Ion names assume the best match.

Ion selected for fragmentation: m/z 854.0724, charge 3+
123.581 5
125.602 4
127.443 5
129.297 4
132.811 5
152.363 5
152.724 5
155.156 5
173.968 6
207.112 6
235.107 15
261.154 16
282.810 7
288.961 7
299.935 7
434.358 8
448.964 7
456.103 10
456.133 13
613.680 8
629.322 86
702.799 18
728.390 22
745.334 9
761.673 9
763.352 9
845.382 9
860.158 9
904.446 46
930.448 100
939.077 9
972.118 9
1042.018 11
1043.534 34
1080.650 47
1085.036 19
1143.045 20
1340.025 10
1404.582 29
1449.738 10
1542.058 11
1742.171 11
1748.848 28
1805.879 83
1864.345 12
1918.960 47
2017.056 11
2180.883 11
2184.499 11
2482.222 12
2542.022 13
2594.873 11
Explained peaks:
629.322 → y5
728.390 → y6
930.448 → y8
1043.534 → y9
1748.848 → y16
1805.879 → y17
1918.960 → y18
1085.036 → y20^2
1404.582 → b13
Top candidate: EFDSYLGPGSSLEILSDVPLEDR with a sodium ion in place of a proton (+21.982 Da) (unlocalised), 40%
Precursor neutral mass: 2559.195 Da

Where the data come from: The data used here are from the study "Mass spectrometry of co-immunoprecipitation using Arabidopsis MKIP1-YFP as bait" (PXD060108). Sample from Arabidopsis thaliana. Sample conditions: strain: Col-0; extract: anti-YFP co-immunoprecipitate. Digest: trypsin. Mass spectrometer: Q Exactive. The peak lists were processed by MaxQuant, which moves fragments of known charge to their 1+ m/z.